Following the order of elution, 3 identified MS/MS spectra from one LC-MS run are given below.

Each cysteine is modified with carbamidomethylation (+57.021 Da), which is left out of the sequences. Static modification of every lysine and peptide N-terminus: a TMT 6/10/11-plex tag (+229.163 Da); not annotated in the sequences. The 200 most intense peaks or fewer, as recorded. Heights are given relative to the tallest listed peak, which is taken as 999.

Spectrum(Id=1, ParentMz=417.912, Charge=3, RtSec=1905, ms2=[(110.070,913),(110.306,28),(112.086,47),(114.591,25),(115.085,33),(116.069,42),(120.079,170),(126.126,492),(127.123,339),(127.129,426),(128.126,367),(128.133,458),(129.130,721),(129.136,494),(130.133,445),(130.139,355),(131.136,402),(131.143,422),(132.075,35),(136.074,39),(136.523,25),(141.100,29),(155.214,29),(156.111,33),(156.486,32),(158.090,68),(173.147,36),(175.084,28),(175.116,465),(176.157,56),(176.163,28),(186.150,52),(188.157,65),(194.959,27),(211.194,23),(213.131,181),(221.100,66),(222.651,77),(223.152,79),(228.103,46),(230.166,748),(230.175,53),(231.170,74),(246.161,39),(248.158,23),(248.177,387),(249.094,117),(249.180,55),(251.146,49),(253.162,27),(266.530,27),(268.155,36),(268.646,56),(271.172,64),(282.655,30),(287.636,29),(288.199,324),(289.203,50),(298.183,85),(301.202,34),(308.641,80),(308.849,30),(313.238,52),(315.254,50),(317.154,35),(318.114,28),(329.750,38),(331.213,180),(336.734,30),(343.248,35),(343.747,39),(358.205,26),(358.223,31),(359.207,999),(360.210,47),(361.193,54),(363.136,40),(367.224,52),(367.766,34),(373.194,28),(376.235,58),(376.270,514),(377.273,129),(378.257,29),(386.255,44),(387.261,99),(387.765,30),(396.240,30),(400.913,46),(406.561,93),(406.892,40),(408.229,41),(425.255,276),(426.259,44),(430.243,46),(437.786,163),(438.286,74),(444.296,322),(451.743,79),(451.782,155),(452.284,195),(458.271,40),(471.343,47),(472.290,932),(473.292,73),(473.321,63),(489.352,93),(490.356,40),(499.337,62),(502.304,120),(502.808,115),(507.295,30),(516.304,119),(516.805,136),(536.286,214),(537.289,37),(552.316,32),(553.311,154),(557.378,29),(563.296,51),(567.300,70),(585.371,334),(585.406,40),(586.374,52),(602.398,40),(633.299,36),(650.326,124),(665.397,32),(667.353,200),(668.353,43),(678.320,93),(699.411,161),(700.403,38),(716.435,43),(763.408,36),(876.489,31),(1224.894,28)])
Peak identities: y1+ +R (175.12), y2+ +L (288.20), y3+ +H (425.26), y3++ (213.13), y4+ +Q (553.31), y5+ +N (667.35), b1+ +E (359.21), b2+ +I (472.29), b3+ +L (585.37), b4+ +N (699.41), y1-NH3+ (158.09), y2-NH3+ (271.17), y3-NH3+ (408.23), y4-NH3+ (536.29), y4-NH3++ (268.65), y5-NH3+ (650.33), y6-NH3+ (763.41), y7-NH3+ (876.49), a1+ (331.21), a2+ (444.30), a3+ (557.38), int HL-CO (223.15), int HL (251.15), imm. H (110.07), imm. R-NH3 (112.09), whole tag (230.17), reporter (126.13), reporter (127.12), reporter (127.13), reporter (128.13), reporter (128.13), reporter (129.13), reporter (129.14), reporter (130.13), reporter (130.14), reporter (131.14), reporter (131.14), whole tag isotope (231.17), y2+ isotope (289.20), b1+ isotope (360.21), y3+ isotope (426.26), b2+ isotope (473.29), y4-NH3+ isotope (537.29), b3+ isotope (586.37), y5+ isotope (668.35)
Proposed peptides:
1) EILNQHLR, probability 99%
Explained intensity: 68%

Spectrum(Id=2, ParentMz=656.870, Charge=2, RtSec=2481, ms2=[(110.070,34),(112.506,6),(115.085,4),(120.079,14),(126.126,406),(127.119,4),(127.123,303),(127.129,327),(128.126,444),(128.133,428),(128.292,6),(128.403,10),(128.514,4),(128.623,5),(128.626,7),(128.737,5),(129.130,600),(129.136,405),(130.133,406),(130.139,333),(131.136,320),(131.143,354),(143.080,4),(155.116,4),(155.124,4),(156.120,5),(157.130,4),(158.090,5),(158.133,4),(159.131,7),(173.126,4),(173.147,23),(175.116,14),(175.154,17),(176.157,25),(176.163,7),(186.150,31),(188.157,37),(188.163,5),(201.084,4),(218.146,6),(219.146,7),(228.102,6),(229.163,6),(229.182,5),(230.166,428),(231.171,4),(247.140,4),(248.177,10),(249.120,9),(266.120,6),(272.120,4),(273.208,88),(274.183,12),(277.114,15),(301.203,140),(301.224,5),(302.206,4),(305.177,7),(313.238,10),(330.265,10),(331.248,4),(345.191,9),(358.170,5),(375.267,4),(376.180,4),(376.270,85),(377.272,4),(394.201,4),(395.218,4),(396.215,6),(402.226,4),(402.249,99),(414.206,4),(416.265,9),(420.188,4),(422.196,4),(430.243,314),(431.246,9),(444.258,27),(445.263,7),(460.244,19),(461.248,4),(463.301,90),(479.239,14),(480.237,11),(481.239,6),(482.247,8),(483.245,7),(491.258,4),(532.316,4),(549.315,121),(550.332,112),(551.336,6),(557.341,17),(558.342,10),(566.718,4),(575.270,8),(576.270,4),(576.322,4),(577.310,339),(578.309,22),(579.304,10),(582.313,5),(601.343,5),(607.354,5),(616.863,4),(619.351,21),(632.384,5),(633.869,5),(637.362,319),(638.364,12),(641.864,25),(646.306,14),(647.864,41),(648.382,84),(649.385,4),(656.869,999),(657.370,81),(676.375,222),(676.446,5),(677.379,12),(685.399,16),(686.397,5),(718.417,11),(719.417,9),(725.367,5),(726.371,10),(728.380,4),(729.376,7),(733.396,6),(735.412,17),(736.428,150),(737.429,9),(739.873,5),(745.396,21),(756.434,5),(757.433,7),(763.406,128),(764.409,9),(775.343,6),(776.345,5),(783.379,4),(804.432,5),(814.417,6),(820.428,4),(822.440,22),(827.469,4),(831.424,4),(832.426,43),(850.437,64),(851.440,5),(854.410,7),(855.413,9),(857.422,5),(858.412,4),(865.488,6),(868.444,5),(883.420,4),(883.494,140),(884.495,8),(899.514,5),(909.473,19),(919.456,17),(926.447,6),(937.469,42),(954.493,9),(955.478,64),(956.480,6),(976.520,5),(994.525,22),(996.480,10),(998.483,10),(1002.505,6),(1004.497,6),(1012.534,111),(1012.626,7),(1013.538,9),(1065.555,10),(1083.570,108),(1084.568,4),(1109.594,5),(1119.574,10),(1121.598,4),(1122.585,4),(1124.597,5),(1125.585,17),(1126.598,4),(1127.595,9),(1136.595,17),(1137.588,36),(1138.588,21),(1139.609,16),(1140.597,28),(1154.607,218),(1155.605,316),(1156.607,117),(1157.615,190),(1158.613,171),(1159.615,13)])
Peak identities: y1+ +K (376.27), y2+ +S (463.30), y3+ +S (550.33), y4+ +S (637.36), y5+ +V (736.43), y6+ +F (883.49), y7+ +E (1012.53), b1+ +A (301.20), b2+ +E (430.24), b3+ +F (577.31), b4+ +V (676.38), b5+ +S (763.41), b6+ +S (850.44), b7+ +S (937.47), y3-H2O+ (532.32), y4-H2O+ (619.35), y5-H2O+ (718.42), y6-H2O+ (865.49), y7-H2O+ (994.53), b5-H2O+ (745.40), b6-H2O+ (832.43), b7-H2O+ (919.46), a1+ (273.21), a2+ (402.25), a3+ (549.32), a4+ (648.38), a5+ (735.41), a6+ (822.44), a7+ (909.47), prec-H2O++ (647.86), prec++ (656.87), int FV-CO (219.15), int FV (247.14), int EF-CO (249.12), int EF (277.11), int EFV-H2O (358.17), int EFV (376.18), imm. F (120.08), whole tag (230.17), reporter (126.13), reporter (127.12), reporter (127.12), reporter (127.13), reporter (128.13), reporter (128.13), reporter (129.13), reporter (129.14), reporter (130.13), reporter (130.14), reporter (131.14), reporter (131.14), whole tag isotope (231.17), b1+ isotope (302.21), y1+ isotope (377.27), b2+ isotope (431.25), y3+ isotope (551.34), b3+ isotope (578.31), y4+ isotope (638.36), a4+ isotope (649.39), prec++ isotope (657.37), b4+ isotope (677.38), y5-H2O+ isotope (719.42), y5+ isotope (737.43), b5+ isotope (764.41), b6+ isotope (851.44), y6+ isotope (884.50), y7+ isotope (1013.54)
Proposed peptides:
1) AEFVSSSK, probability 99%
Explained intensity: 80%

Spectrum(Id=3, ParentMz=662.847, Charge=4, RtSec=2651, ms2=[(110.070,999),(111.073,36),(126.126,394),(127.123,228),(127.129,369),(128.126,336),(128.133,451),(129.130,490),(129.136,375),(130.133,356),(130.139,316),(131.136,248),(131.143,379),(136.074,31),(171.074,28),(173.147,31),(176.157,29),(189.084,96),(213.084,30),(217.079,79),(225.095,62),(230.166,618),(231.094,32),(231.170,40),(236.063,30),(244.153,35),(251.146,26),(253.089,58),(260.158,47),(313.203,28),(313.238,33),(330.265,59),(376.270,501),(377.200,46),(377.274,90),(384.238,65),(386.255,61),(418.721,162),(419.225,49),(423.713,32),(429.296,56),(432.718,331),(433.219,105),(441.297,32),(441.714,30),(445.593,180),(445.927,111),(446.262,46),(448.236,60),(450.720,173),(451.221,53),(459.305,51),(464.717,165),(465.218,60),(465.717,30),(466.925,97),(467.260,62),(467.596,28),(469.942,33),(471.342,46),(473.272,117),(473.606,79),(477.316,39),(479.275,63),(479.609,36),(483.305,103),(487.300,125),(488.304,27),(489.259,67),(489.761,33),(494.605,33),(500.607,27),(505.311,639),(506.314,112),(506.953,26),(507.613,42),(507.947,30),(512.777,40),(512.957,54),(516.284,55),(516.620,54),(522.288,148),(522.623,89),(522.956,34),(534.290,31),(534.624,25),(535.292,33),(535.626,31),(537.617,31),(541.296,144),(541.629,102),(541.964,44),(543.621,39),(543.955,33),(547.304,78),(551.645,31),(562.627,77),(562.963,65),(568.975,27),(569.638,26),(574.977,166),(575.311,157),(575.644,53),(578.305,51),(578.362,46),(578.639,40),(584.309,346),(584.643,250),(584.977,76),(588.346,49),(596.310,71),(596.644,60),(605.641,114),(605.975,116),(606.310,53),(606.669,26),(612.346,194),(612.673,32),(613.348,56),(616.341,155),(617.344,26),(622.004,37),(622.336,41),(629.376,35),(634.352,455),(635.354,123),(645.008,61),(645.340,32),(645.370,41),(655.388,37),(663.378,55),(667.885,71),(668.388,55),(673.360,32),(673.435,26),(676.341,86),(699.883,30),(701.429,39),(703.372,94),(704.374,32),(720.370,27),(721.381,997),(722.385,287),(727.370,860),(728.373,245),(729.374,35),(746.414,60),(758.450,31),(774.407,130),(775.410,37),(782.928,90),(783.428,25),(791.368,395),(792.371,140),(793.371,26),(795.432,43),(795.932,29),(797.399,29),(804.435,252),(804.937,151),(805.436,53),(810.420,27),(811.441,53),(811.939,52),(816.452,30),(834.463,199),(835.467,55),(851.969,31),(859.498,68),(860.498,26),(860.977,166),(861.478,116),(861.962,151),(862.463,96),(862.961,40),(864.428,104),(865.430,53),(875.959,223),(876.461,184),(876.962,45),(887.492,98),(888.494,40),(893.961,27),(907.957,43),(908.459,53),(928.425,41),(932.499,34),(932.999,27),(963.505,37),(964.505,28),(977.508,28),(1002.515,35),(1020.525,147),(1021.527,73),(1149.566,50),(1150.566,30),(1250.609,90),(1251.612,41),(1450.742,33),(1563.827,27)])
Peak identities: y1+ +K (376.27), y2+ +E (505.31), y3+ +E (634.35), y4+ +S (721.38), y5+ +L (834.46), y6+ +E (963.51), y7+ +G (1020.53), y8+ +E (1149.57), y9+ +T (1250.61), y10++ +K (804.44), y11++ +L (860.98), b1+ +M[Oxidation] (377.20), b2+ +A (448.24), b3+ +V (547.30), b4+ +E (676.34), b5+ +D (791.37), b6+ +H (928.43), b6++ (464.72), b8++ +LK (699.88), b8+++ (466.93), b9+++ +T (500.61), b10+++ +E (543.62), b11+++ +G (562.63), b12++ +E (907.96), b12+++ (605.64), y2-H2O+ (487.30), y2-H2O++ (244.15), y3-H2O+ (616.34), y4-H2O+ (703.37), y5-H2O+ (816.45), y7-H2O+ (1002.52), y10-H2O++ (795.43), y11-H2O++ (851.97), b2-CH4SO+ (384.24), b3-CH4SO+ (483.31), b4-CH4SO+ (612.35), b5-CH4SO+ (727.37), b6-CH4SO+ (864.43), b7-CH4SO+ (977.51), int SE-CO (189.08), int TE-H2O (213.08), int SE (217.08), int DH-CO (225.10), int TE (231.09), int HL (251.15), int DH (253.09), int KT-H2O (441.30), int KT (459.31), int LK (471.34), int KTE (588.35), int KTEG (645.37), int LKTE (701.43), imm. H (110.07), whole tag (230.17), reporter (126.13), reporter (127.12), reporter (127.13), reporter (128.13), reporter (128.13), reporter (129.13), reporter (129.14), reporter (130.13), reporter (130.14), reporter (131.14), reporter (131.14), imm. H isotope (111.07), whole tag isotope (231.17), y1+ isotope (377.27), b6++ isotope (465.22), b6++ 2nd isotope (465.72), b8+++ isotope (467.26), b8+++ 2nd isotope (467.60), y2-H2O+ isotope (488.30), y2+ isotope (506.31), b10+++ isotope (543.96), b11+++ isotope (562.96), b12+++ isotope (605.98), b12+++ 2nd isotope (606.31), b4-CH4SO+ isotope (613.35), y3-H2O+ isotope (617.34), y3+ isotope (635.35), y4-H2O+ isotope (704.37), y4+ isotope (722.39), b5-CH4SO+ isotope (728.37), b5-CH4SO+ 2nd isotope (729.37), b5+ isotope (792.37), b5+ 2nd isotope (793.37), y10-H2O++ isotope (795.93), y10++ isotope (804.94), y10++ 2nd isotope (805.44), y5+ isotope (835.47), y11++ isotope (861.48), b6-CH4SO+ isotope (865.43), b12++ isotope (908.46), y6+ isotope (964.51), y7+ isotope (1021.53), y8+ isotope (1150.57), y9+ isotope (1251.61)
Proposed peptides:
1) M[Oxidation]AVEDHLKTEGELSEEK, probability 99%
Explained intensity: 69%

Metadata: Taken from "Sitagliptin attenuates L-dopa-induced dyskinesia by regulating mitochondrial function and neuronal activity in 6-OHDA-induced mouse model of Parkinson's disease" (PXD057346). Derived from Mus musculus. Recorded for this sample: run type: fraction series; material: striatum; mixed conditions: vehicle + L-dopa and sitagliptin + L-dopa; fraction: fraction 01. Cleavage enzyme: trypsin. Instrument used: Orbitrap Exploris 240. Fragmentation used: HCD.